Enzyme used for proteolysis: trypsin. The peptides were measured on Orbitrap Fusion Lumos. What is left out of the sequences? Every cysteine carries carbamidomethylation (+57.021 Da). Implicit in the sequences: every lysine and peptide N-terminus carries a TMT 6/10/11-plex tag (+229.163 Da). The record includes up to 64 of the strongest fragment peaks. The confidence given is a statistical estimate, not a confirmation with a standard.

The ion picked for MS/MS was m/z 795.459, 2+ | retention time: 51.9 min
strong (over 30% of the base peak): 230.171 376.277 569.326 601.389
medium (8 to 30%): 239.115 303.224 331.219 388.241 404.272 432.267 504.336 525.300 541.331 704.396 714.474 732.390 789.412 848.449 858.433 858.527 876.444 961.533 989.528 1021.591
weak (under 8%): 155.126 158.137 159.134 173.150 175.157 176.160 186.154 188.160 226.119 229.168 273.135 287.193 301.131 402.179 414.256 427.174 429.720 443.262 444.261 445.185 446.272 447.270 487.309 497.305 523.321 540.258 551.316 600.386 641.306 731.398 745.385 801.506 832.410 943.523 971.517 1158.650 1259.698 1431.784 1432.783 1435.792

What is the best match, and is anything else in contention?
TTHYGSLPQK [almost certain, 99%]

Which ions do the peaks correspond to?
376.277 -> y1, 504.336 -> y2, 601.389 -> y3, 714.474 -> y4, 801.506 -> y5, 858.527 -> y6, 1021.591 -> y7, 1158.650 -> y8, 1259.698 -> y9, 331.219 -> b1, 432.267 -> b2, 569.326 -> b3, 732.390 -> b4, 789.412 -> b5, 876.444 -> b6, 989.528 -> b7, 487.309 -> y2-NH3, 414.256 -> b2-H2O, 551.316 -> b3-H2O, 858.433 -> b6-H2O, 429.720 -> b6-H2O^2, 971.517 -> b7-H2O, 303.224 -> a1, 404.272 -> a2, 541.331 -> a3, 704.396 -> a4, 848.449 -> a6, 961.533 -> a7, 226.119 -> int(PQ), 239.115 -> int(TH), 273.135 -> int(HY-CO), 301.131 -> int(HY), 402.179 -> int(THY), 445.185 -> int(HYGS), 230.171 -> intact tag

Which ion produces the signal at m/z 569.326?
You are looking at b3 at m/z 569.326, which corresponds to the first 3 residues (TTH), charge 1+.

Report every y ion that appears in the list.
y1, y2, y3, y4, y5, y6, y7, y8 and y9.